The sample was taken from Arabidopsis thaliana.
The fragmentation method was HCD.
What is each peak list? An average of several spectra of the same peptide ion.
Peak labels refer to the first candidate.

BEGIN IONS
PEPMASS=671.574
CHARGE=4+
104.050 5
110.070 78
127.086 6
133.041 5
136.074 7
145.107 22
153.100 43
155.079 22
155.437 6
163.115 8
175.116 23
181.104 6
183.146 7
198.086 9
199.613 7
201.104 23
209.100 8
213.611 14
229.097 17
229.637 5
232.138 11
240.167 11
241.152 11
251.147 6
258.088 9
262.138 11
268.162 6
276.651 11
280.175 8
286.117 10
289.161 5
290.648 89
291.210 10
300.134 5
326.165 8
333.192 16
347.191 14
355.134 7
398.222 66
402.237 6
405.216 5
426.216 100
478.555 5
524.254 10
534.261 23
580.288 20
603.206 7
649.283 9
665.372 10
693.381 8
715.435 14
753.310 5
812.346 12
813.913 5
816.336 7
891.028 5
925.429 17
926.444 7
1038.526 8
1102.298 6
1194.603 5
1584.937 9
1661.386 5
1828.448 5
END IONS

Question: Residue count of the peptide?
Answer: Peptide length = 23 residues.

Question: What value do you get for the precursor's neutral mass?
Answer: That works out to 2682.267 Da: (m/z − 1.00728) × 4.

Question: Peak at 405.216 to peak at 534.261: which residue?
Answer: Gap 129.045: glutamate (E), residue mass 129.043.

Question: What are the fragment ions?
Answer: y1 = 175.12, y3 = 405.22, y4 = 534.26, y5 = 649.28, y6 = 812.35, y7 = 925.43, y8 = 1038.53, b1 = 232.14, b2 = 289.16, b3 = 426.22, b3++ = 213.61, b4++ = 262.14, b5 = 580.29, b5++ = 290.65, b6 = 693.38, b6++ = 347.19, a3 = 398.22, a6 = 665.37, PG-CO internal = 127.09, PG internal = 155.08, AH-CO internal = 181.10, PM-CO internal = 201.10, AH internal = 209.10, PM internal = 229.10, HI internal = 251.15, PGL internal = 268.16, PMG internal = 286.12, APM internal = 300.13, imm(M) = 104.05, imm(H) = 110.07, imm(C(cam)) = 133.04, imm(Y) = 136.07, cleaved tag = 145.11, y7 isotope = 926.44

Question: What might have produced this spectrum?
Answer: (itraq4)-SGHPGLPMGC(cam)APMAHILYDEVMR [confident, 99%]

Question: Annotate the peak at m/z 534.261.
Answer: m/z 534.261: y4, the last 4 residues (EVMR), charge 1+.